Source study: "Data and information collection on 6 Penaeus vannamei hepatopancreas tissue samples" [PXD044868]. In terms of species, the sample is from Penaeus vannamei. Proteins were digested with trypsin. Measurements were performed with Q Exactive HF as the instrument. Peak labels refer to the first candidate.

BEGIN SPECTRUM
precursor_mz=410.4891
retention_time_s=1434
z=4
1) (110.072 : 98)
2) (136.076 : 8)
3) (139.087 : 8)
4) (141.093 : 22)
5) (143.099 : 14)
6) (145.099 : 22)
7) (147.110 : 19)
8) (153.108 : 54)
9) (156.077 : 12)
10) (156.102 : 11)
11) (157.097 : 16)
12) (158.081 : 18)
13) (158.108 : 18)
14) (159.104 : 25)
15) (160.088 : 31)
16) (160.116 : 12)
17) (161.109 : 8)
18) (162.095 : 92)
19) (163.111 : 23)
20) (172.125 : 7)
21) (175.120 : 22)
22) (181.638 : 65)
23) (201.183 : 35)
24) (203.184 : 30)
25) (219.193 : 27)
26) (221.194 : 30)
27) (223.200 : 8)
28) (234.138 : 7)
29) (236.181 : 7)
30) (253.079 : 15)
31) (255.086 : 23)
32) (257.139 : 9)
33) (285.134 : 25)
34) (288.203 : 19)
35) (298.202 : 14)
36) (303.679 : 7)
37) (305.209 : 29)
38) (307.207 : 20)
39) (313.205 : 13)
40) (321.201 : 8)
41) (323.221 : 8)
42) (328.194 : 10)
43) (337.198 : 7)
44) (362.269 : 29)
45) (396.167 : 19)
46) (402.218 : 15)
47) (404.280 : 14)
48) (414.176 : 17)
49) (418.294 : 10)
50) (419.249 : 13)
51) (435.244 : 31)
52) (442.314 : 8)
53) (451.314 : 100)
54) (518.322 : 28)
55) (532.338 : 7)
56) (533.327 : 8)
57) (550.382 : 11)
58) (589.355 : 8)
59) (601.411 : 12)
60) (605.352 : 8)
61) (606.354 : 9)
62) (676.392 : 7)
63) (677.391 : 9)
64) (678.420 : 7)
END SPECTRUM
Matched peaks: immonium H 110.07, a2 257.14, b2 285.13, b3-H2O 396.17, b3 414.18, y2 2+ 442.31, y1 451.31, internal GDK(itraq8) 605.35
Top candidate: HFELGGDK(itraq8)K(itraq8)
Probability correct: 95%
PTMs: an iTRAQ 8-plex tag on K8 and an iTRAQ 8-plex tag on K9 | Formula: C60[13C]14H119N19[15N]2O20 | Theoretical neutral mass: 1637.9351 Da | Error: -4.7 ppm | Explained intensity: 21% | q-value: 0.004 | Protein's organism: Penaeus vannamei | Residues the ladder does not order: H1-F2, L4-D7